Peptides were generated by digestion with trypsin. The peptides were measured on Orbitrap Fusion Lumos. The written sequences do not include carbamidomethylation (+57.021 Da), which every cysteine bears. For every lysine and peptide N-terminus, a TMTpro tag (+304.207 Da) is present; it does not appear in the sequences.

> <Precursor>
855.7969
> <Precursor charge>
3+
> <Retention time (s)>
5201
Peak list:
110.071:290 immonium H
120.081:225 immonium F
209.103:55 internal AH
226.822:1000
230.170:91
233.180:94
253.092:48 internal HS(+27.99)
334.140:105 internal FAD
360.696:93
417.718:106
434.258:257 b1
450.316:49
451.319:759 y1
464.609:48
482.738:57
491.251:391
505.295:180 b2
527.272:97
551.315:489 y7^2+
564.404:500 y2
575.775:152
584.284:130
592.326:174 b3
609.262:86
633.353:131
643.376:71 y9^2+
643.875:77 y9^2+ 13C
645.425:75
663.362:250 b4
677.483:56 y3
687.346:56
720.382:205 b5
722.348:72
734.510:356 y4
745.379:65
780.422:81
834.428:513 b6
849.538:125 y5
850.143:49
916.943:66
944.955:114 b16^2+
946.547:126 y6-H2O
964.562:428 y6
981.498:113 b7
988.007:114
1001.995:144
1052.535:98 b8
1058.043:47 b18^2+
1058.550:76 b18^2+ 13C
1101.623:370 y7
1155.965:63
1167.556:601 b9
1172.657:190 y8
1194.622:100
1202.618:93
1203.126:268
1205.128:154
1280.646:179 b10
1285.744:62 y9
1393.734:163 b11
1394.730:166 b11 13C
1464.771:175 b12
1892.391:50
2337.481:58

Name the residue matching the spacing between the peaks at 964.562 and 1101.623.
gap=137.061; residue=histidine (H); residue mass=137.059

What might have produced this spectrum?
EASAGNFADLLAHS(+27.99)DGLIK (90%)

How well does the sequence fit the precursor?
Referenced to the computed m/z of 855.7983, the error is -1.7 ppm.

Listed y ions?
y1, y2, y3, y4, y5, y6, y7, y8 and y9.

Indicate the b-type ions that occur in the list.
b1, b2, b3, b4, b5, b6, b7, b8, b9, b10, b11, b12, b16 and b18.

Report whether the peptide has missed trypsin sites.
None were missed.